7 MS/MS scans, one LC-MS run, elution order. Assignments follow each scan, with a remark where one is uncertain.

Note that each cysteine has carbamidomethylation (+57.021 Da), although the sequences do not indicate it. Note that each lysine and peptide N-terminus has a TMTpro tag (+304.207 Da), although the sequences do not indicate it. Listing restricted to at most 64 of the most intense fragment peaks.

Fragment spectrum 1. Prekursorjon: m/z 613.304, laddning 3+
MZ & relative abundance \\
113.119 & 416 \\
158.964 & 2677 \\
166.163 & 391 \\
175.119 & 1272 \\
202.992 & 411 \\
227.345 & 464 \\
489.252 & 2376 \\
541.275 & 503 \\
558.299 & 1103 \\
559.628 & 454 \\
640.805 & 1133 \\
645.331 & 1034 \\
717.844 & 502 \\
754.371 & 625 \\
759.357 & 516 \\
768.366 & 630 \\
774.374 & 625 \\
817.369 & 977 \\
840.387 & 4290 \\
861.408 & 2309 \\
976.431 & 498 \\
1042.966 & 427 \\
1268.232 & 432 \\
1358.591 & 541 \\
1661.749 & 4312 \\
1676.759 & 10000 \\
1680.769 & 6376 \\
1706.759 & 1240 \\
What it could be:
1. SAGGREDSESPGTQR (very strong)
Source protein: Jupiter microtubule associated homolog 1 (Jpt1, Q6AXU6); Organism: Rattus norvegicus
Labelled peaks: b7^2+ at 489.252; y8 at 861.408; y1 at 175.119; b10^2+ at 640.805; y5 at 558.299; y6 at 645.331; b13^2+ at 768.366; y7 at 774.374; y13-NH3 at 1358.591; b13-H2O^2+ at 759.357; y5-NH3 at 541.275; b12^2+ at 717.844; y9 at 976.431

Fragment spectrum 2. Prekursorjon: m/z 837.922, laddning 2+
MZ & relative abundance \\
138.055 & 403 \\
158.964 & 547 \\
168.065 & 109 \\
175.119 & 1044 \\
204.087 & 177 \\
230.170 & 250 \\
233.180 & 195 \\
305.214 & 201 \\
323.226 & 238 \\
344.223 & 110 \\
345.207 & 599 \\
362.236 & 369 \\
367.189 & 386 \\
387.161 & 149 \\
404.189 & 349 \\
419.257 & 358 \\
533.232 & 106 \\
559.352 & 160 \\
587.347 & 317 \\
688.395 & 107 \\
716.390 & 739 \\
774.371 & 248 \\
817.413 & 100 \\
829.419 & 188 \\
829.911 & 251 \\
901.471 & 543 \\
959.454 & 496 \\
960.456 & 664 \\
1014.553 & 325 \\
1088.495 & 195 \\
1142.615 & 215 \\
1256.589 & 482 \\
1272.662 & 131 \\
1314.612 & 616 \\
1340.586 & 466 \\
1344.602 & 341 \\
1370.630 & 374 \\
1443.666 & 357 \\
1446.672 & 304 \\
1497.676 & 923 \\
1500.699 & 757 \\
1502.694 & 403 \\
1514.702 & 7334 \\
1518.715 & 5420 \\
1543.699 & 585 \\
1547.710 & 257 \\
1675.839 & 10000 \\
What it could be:
1. GGPAEGQLQENDR (very strong)
Source protein: Tight junction protein ZO-1 (Tjp1, A0A0G2K2P5); Organism: Rattus norvegicus
Labelled peaks: y1 at 175.119; b5 at 716.390; b7 at 901.471; y8 at 959.454; y11 at 1256.589; b1 at 362.236; b2 at 419.257; y3 at 404.189; b8 at 1014.553; b4 at 587.347; y6 at 774.371; b9 at 1142.615; whole tag at 305.214; y9 at 1088.495; a4 at 559.352; y3-NH3 at 387.161; a5 at 688.395; y4 at 533.232

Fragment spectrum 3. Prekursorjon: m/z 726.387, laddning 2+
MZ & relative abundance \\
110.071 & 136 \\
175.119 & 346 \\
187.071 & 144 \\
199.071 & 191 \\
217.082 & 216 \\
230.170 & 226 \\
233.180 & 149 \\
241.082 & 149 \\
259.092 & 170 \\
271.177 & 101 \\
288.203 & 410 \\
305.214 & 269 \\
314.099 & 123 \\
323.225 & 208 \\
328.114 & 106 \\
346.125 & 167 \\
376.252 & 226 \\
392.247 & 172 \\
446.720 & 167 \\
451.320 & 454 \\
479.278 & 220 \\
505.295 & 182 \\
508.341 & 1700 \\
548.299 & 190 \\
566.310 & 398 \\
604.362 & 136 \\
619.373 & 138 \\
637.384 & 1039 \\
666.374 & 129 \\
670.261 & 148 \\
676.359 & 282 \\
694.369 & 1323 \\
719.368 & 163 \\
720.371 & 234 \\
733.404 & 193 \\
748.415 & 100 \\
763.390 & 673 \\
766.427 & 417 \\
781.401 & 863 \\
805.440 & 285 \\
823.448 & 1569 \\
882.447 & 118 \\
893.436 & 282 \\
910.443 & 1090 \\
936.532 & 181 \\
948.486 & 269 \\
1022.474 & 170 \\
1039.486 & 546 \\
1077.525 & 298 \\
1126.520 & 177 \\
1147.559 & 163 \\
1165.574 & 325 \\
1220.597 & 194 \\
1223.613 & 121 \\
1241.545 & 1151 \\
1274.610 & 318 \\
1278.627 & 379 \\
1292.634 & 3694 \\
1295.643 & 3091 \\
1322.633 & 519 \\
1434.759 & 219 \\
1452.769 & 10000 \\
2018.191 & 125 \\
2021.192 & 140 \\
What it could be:
1. AEVEAGSSELR (strong)
Source protein: Gasdermin domain containing 1 (Predicted), isoform CRA_a (Gsdmd, A6HS22); Organism: Rattus norvegicus
Labelled peaks: y2 at 288.203; y1 at 175.119; whole tag at 305.214; b1 at 376.252; b4 at 733.404; b2 at 505.295; y7 at 719.368; b3 at 604.362; y2-NH3 at 271.177

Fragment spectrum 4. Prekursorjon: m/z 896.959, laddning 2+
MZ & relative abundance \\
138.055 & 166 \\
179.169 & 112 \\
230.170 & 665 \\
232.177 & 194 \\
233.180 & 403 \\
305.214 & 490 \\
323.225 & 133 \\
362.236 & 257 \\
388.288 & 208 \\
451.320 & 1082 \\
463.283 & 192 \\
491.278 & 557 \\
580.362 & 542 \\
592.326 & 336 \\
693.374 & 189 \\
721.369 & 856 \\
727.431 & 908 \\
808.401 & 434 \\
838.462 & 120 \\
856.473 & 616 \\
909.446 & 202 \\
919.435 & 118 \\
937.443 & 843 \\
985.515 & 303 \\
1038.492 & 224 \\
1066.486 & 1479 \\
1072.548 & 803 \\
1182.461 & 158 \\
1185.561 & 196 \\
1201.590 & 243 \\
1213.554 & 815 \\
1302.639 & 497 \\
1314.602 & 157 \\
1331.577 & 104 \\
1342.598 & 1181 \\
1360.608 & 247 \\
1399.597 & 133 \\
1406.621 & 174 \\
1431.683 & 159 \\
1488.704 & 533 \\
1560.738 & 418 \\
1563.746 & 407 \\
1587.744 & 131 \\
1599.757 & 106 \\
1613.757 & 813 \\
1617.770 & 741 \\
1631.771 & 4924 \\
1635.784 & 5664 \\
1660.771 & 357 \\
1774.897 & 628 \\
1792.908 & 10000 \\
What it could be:
1. GETESEEFEK (very strong)
Source protein: Non-muscle caldesmon (Cald1, Q62736); Organism: Rattus norvegicus
Labelled peaks: prec at 1792.908; b7 at 1066.486; b9 at 1342.598; y1 at 451.320; y3 at 727.431; b4 at 721.369; b6 at 937.443; b8 at 1213.554; y6 at 1072.548; y4 at 856.473; b2 at 491.278; y2 at 580.362; y8 at 1302.639; whole tag at 305.214; b5 at 808.401; b3 at 592.326; y5 at 985.515; b1 at 362.236; y7 at 1201.590; a7 at 1038.492; a6 at 909.446; a8 at 1185.561; a2 at 463.283; a4 at 693.374; y9 at 1431.683; a9 at 1314.602; y4-H2O at 838.462; b6-H2O at 919.435

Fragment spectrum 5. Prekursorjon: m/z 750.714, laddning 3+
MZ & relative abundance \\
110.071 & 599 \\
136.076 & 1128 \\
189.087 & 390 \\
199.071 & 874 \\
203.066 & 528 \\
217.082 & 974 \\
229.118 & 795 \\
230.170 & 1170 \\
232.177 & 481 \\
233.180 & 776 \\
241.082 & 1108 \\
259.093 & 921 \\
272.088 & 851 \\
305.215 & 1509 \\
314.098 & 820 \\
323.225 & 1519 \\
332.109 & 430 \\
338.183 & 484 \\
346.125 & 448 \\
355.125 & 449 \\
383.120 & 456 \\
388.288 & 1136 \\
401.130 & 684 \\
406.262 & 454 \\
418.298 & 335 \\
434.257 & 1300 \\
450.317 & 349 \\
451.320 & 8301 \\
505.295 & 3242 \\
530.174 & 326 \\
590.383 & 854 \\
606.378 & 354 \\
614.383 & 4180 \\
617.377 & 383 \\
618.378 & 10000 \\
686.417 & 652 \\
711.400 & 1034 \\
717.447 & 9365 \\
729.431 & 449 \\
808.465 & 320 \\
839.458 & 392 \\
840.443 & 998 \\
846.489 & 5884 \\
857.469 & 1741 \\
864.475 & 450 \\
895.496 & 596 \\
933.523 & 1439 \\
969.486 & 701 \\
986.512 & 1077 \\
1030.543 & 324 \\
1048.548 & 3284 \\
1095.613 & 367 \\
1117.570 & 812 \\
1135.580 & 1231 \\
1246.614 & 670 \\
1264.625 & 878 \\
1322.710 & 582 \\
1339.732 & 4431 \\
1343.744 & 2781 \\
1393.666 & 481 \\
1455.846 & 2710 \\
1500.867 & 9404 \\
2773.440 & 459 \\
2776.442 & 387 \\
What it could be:
1. EAIVESDSEEENYK (very strong)
Labelled peaks: b3 at 618.378; b4 at 717.447; y1 at 451.320; b5 at 846.489; y2 at 614.383; b7 at 1048.548; b2 at 505.295; y4 at 857.469; whole tag at 305.215; b6 at 933.523; b1 at 434.257; b8 at 1135.580; imm Y at 136.076; internal-EE-H2O at 241.082; y5 at 986.512; y3-NH3 at 711.400; y4-NH3 at 840.443; internal-ES at 217.082; internal-EE at 259.093; b9 at 1264.625; internal-ES-H2O at 199.071; a3 at 590.383; internal-ESD-H2O at 314.098; b8-H2O at 1117.570; internal-VE at 229.118; y5-NH3 at 969.486; b9-H2O at 1246.614; internal-SD at 203.066; b10 at 1393.666; a1 at 406.262; internal-SEE at 346.125; internal-ESD at 332.109; y4-H2O at 839.458; internal-ES-CO at 189.087; b7-H2O at 1030.543
Another precursor seems to contribute: TSISGNWK (2+, m/z 750.94): b3 at 606.378; y4 at 808.465; b6 at 864.475; y5 at 895.496; y7 at 1095.613

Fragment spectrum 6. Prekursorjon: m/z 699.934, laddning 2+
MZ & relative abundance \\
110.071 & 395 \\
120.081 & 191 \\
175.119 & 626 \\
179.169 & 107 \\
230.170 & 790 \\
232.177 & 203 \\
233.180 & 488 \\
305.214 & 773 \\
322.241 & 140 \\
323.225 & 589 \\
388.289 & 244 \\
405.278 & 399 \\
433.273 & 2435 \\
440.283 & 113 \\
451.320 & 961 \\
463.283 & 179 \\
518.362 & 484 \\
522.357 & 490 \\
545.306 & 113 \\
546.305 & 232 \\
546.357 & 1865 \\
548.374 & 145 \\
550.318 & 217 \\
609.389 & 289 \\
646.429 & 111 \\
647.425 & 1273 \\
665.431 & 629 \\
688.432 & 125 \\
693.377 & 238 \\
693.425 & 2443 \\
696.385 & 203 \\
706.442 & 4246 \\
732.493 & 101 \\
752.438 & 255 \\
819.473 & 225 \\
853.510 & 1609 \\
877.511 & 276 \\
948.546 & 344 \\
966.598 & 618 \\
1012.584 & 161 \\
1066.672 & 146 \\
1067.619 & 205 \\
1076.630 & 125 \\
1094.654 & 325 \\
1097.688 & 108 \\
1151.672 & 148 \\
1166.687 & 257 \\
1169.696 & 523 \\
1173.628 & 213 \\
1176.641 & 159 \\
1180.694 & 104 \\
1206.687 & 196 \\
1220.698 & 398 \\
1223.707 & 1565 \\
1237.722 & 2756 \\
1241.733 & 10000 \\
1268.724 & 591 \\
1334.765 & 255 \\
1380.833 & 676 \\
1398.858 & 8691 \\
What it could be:
1. QIFPSAK (very strong)
Source protein: Glutamate receptor ionotropic, delta-1 (Grid1, Q62640); Organism: Rattus norvegicus
Labelled peaks: prec at 1398.858; y4 at 706.442; b3 at 693.425; b1 at 433.273; b2 at 546.357; y5 at 853.510; y1 at 451.320; whole tag at 305.214; a3 at 665.431; y6 at 966.598; y2 at 522.357; a2 at 518.362; a1 at 405.278; b6 at 948.546; y3 at 609.389; b5 at 877.511; imm F at 120.081; y4-H2O at 688.432

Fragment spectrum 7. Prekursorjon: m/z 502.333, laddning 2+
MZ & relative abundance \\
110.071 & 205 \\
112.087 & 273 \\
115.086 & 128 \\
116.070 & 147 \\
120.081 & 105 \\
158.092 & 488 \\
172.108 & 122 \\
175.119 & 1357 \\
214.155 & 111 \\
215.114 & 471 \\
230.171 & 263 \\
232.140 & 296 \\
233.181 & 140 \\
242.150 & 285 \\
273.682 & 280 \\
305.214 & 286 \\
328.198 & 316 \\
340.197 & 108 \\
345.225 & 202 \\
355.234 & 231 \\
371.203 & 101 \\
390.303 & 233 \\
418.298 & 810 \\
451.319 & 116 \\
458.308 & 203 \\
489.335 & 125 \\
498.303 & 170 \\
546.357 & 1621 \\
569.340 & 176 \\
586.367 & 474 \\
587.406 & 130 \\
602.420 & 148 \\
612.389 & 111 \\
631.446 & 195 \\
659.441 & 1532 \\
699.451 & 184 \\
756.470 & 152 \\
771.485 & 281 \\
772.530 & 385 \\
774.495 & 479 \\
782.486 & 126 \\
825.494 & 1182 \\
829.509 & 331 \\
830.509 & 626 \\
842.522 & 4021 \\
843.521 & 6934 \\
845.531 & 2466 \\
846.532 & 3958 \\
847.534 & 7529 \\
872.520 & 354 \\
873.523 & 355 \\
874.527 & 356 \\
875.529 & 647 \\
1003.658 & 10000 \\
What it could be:
1. LAGLLGR (weak)
2. LAGLIGR (weak)
These differ only by I and L, which have the same mass.
Labelled peaks under the best match: prec at 1003.658; b3 at 546.357; b4 at 659.441; y1 at 175.119; b1 at 418.298; y1-NH3 at 158.092; y6 at 586.367; y2-NH3 at 215.114; b5 at 772.530; y3-NH3 at 328.198; y2 at 232.140; whole tag at 305.214; imm R-NH3 at 112.087; a1 at 390.303; y4 at 458.308; y3 at 345.225; a4 at 631.446; y6-NH3 at 569.340; y5-NH3 at 498.303; b2 at 489.335

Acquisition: In terms of species, the sample is from Rattus norvegicus. Sample conditions: material: hippocampus; time: aged (70 weeks old at start); tmt mix: ethanol gavage and water gavage rats; fraction: 5. Digestion of the proteins employed trypsin. Acquisition was done on Q Exactive HF.